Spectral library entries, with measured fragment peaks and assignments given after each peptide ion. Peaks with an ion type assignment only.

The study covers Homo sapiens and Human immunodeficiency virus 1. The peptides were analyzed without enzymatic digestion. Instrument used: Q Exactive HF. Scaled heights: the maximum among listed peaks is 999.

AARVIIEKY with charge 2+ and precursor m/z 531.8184
84.045=206 = immonium E-H2O
84.081=999 = immonium K-NH3
86.097=502 = immonium L/I
101.107=27 = immonium K
102.055=103 = immonium E
115.087=84 = a2
136.076=143 = immonium Y
143.082=26 = b2
182.081=90 = y1
293.150=30 = y2-NH3
299.183=24 = b3
310.176=128 = y2
398.251=23 = b4
421.208=20 = y3-H2O
483.340=48 = a5
511.336=131 = b5
522.814=39 = parent-H2O²⁺
596.425=85 = a6
624.419=246 = b6
725.468=80 = a7
753.462=411 = b7
881.557=56 = b8
1062.631=324 = parent
Chance of being right: 99%

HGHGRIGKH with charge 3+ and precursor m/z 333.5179
84.081=20 = immonium K-NH3
86.097=11 = immonium L/I
110.071=999 = immonium H
138.066=21 = y1-H2O
156.077=542 = y1
167.093=53 = a2
186.124=17 = int. GK
195.088=217 = b2
314.136=41 = b3-H2O
413.233=24 = b8-H2O²⁺
413.723=13 = b8-NH3²⁺
528.243=16 = b5-NH3
545.269=12 = b5
667.400=29 = y6
804.458=19 = y7
843.469=99 = b8
861.480=94 = y8
998.538=132 = parent
Chance of being right: 99%

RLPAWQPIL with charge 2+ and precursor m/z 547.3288
84.045=33 = immonium Q-NH3
86.096=115 = immonium L/I
101.071=64 = immonium Q
132.102=40 = y1
159.092=96 = immonium W
183.149=549 = int. LP-CO
211.144=315 = int. LP
242.197=18 = a2
245.186=46 = y2
270.193=48 = b2
315.145=31 = int. WQ
342.239=276 = y3
438.283=182 = b4
452.287=15 = y4-H2O
483.235=11 = int. PAWQ
596.367=51 = a5
624.362=294 = b5
724.426=164 = a6
735.393=20 = b6-NH3
752.420=999 = b6
849.472=33 = b7
962.557=22 = b8
Chance of being right: 90%
Close rivals: RLPAWQPLL (5%)

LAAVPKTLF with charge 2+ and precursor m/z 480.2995
70.065=117 = immonium P
72.081=182 = immonium V
74.060=28 = immonium T
84.081=147 = immonium K-NH3
86.097=999 = immonium L/I
115.087=25 = int. AA-CO
120.081=182 = immonium F
143.082=19 = int. AA
143.118=143 = int. AV-CO
157.134=621 = a2
166.086=159 = y1
171.113=50 = int. AV
185.129=738 = b2
187.144=27 = int. TL-CO
197.129=28 = int. VP
215.139=65 = int. TL
226.155=406 = int. PK
242.150=36 = int. AAV
256.166=592 = b3
309.192=21 = int. PKT-H2O
325.224=22 = int. VPK
327.203=119 = int. PKT
327.239=133 = a4
355.234=36 = b4
440.287=212 = int. PKTL
508.313=38 = y4
587.356=69 = y5-H2O
605.366=826 = y5
681.430=29 = b7
704.435=60 = y6
775.472=74 = y7
846.508=23 = y8
Chance of being right: 99%

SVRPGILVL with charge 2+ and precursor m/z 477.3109
70.065=79 = immonium P
72.081=999 = immonium V
86.096=654 = immonium L/I
112.087=11 = immonium R-NH3
132.102=219 = y1
159.113=29 = a2
187.108=11 = b2
213.160=50 = y2-H2O
231.171=214 = y2
268.166=32 = int. PGI
343.209=69 = b3
381.250=24 = int. PGIL
480.318=13 = int. PGILV
497.283=21 = b5
582.372=66 = a6
610.367=289 = b6
695.457=171 = a7
723.451=755 = b7
794.524=75 = a8
822.520=179 = b8
Chance of being right: 99%